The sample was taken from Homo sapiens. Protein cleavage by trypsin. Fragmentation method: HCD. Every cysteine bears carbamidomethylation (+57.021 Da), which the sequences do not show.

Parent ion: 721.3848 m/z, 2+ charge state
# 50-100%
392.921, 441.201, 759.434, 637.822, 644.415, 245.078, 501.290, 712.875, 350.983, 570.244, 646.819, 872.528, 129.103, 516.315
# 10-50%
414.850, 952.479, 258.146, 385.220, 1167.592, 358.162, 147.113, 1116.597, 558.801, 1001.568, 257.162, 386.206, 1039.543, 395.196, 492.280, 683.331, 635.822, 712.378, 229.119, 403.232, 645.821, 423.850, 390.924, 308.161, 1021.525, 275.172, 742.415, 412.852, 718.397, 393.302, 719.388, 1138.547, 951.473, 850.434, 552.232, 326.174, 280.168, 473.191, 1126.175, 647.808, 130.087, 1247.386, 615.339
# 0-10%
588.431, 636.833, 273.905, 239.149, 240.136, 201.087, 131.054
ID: [-17.0265]-QTLDELDKLQQK [confident, 99%]
Modified residues: cyclisation to pyroglutamate on the N-terminus; Calculated monoisotopic mass: 1440.7460 Da; Error: +6.3 ppm; Backbone bonds with an ion: 10 of 11; Protein match: Hyaluronan mediated motility receptor (HMMR, O75330); Residues: 380-391; Taxon: Homo sapiens; Order not shown by the fragments: Q1-T2
Ions assigned:
147.113	y1
275.172	y2
403.232	y3
516.315	y4
644.415	y5
759.434	y6
872.528	y7
1001.568	y8
501.290	y8 2+
1116.597	y9
558.801	y9 2+
615.339	y10 2+
326.174	b3
441.201	b4
570.244	b5
683.331	b6
1039.543	b9
1167.592	b10
129.103	y1-H2O
130.087	y1-NH3
257.162	y2-H2O
258.146	y2-NH3
385.220	y3-H2O
386.206	y3-NH3
742.415	y6-NH3
492.280	y8-H2O 2+
308.161	b3-H2O
552.232	b5-H2O
1021.525	b9-H2O
712.378	precursor-H2O 2+
712.875	precursor-NH3 2+
229.119	int LD
245.078	int DE
358.162	int LDE
473.191	int DELD